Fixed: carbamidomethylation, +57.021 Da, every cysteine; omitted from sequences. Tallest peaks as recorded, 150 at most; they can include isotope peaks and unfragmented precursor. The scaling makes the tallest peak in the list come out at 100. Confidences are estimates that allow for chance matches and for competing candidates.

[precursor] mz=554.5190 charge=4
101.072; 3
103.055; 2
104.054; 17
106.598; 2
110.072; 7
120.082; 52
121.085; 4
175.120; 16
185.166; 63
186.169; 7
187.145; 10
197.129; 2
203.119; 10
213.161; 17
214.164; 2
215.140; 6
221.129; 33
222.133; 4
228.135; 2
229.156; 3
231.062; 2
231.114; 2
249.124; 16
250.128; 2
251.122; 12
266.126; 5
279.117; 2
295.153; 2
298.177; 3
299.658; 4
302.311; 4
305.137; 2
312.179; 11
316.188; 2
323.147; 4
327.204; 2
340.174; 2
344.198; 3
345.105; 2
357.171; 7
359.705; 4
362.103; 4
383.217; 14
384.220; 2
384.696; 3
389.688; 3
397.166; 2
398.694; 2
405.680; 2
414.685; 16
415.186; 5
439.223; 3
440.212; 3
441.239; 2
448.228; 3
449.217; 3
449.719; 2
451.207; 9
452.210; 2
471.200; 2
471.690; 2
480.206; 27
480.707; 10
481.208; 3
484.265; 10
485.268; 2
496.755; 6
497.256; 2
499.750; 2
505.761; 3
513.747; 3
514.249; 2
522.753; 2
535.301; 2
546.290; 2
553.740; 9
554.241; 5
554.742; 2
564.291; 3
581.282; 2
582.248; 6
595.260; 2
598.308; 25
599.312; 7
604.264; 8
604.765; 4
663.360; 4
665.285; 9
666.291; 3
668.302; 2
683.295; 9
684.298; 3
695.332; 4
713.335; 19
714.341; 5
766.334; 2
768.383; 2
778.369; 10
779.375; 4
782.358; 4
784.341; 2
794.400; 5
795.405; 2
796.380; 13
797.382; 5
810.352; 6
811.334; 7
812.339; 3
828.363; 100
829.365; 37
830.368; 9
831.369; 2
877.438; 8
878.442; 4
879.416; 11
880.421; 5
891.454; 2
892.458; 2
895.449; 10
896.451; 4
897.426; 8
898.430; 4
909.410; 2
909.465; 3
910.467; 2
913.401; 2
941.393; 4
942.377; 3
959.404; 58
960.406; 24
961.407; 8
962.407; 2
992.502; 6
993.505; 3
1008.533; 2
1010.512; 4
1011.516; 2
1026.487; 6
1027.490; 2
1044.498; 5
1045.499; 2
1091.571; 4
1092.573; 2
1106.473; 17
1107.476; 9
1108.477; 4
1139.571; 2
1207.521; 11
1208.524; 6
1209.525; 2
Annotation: 175.120 -> y_1 | 312.179 -> y_2 | 383.217 -> y_3 | 484.265 -> y_4 | 598.308 -> y_5 | 299.658 -> y_5^2 | 713.335 -> y_6 | 357.171 -> y_6^2 | 828.363 -> y_7 | 414.685 -> y_7^2 | 959.404 -> y_8 | 480.206 -> y_8^2 | 1106.473 -> y_9 | 1207.521 -> y_10 | 604.264 -> y_10^2 | 909.410 -> y_15^2 | 668.302 -> y_17^3 | 213.161 -> b_2 | 535.301 -> b_5 | 663.360 -> b_6 | 794.400 -> b_7 | 895.449 -> b_8 | 448.228 -> b_8^2 | 1008.533 -> b_9 | 295.153 -> y_2-NH3 | 581.282 -> y_5-NH3 | 810.352 -> y_7-H2O | 811.334 -> y_7-NH3 | 405.680 -> y_7-H2O^2 | 941.393 -> y_8-H2O | 942.377 -> y_8-NH3 | 471.200 -> y_8-H2O^2 | 471.690 -> y_8-NH3^2 | 595.260 -> y_10-H2O^2 | 877.438 -> b_8-H2O | 439.223 -> b_8-H2O^2 | 1091.571 -> b_10-H2O | 546.290 -> b_10-H2O^2 | 185.166 -> a_2 | 187.145 -> int(TI-CO) | 197.129 -> int(TI-H2O) | 215.140 -> int(TI) | 221.129 -> int(TF-CO) | 231.062 -> int(N(deam)D) | 231.114 -> int(TF-H2O) | 249.124 -> int(TF) | 251.122 -> int(FM-CO) | 266.126 -> int(QH) | 279.117 -> int(FM) | 298.177 -> int(TIT-H2O) | 316.188 -> int(TIT) | 323.147 -> int(GQH) | 345.105 -> int(N(deam)DN) | 362.103 -> int(MN(deam)D) | 397.166 -> int(HQM) | 451.207 -> int(GQHQ) | 101.072 -> imm. Q | 104.054 -> imm. M | 110.072 -> imm. H | 120.082 -> imm. F | 121.085 -> imm. F iso1 | 186.169 -> a_2 iso1 | 214.164 -> b_2 iso1 | 222.133 -> int(TF-CO) iso1 | 250.128 -> int(TF) iso1 | 384.220 -> y_3 iso1 | 415.186 -> y_7^2 iso1 | 452.210 -> int(GQHQ) iso1 | 480.707 -> y_8^2 iso1 | 481.208 -> y_8^2 iso2 | 485.268 -> y_4 iso1 | 599.312 -> y_5 iso1 | 604.765 -> y_10^2 iso1 | 714.341 -> y_6 iso1 | 795.405 -> b_7 iso1 | 812.339 -> y_7-NH3 iso1 | 829.365 -> y_7 iso1 | 830.368 -> y_7 iso2 | 831.369 -> y_7 iso3 | 878.442 -> b_8-H2O iso1 | 896.451 -> b_8 iso1 | 960.406 -> y_8 iso1 | 961.407 -> y_8 iso2 | 962.407 -> y_8 iso3 | 1092.573 -> b_10-H2O iso1 | 1107.476 -> y_9 iso1 | 1108.477 -> y_9 iso2 | 1208.524 -> y_10 iso1 | 1209.525 -> y_10 iso2
Putative peptide: VLGQHQMTITFMN(deam)DNTAHR
Certainty: 0.99
Runners-up: -
Modifications: deamidation on N13 | Formula: C93H147N29O30S2 | Intensity explained: 78% | Bond coverage: 16 of 18 | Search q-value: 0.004 | Taxon: Bos taurus | Precursor neutral mass: 2214.047 Da

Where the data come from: The biological material was derived from Bos taurus. Pooled oocytes lysed in 8 M urea, reduced, alkylated, trypsin digested, desalted on Oasis HLB; nanoAcquity UPLC with a T3 HSS C18 column and a 155 min gradient; Q Exactive HF, DDA Top20. Sample details: material: in vitro matured oocytes (pool of 200). The digest was prepared with trypsin.